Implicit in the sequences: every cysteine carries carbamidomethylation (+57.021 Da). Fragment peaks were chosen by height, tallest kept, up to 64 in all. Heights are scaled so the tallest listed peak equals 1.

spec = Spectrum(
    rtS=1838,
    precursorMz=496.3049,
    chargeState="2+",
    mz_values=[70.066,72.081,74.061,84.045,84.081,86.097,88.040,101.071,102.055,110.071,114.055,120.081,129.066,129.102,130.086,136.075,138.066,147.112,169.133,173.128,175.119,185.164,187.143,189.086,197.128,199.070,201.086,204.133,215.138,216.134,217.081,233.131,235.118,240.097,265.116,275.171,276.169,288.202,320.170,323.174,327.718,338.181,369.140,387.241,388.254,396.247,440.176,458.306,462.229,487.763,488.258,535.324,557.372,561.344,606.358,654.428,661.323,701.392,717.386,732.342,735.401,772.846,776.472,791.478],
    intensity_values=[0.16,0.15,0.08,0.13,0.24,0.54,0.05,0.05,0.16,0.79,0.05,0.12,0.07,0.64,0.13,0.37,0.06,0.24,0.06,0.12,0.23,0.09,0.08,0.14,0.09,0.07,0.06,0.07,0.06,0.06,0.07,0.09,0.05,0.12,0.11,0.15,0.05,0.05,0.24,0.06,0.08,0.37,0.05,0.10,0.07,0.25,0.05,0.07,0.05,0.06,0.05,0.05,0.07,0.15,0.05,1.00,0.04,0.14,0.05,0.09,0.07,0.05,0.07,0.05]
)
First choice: SLHPVAVIR
Posterior probability: 0.99
Modified residues: none | Calculated monoisotopic mass: 990.5974 Da | Share of listed intensity explained: 47% | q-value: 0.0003 | From protein: Very long-chain fatty acid transport protein (A0A7M7TCC7) | Residues: 419-427 | Precursor neutral mass: 990.595 Da | Stretches of unproven order: S1-L2, A6-V7
Fragment assignments:
y1 175.12
y2 288.20
y4 458.31
y5 557.37
y6 654.43
y6 2+ 327.72
y7 791.48
y7 2+ 396.25
b3 338.18
b3-H2O 320.17
a2 173.13
internal PV-CO 169.13
internal PV 197.13
internal HP 235.12
P immonium 70.07
V immonium 72.08
L/I immonium 86.10
H immonium 110.07

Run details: Sample: Nasonia vitripennis. Digest: trypsin. Data were collected on Q Exactive HF.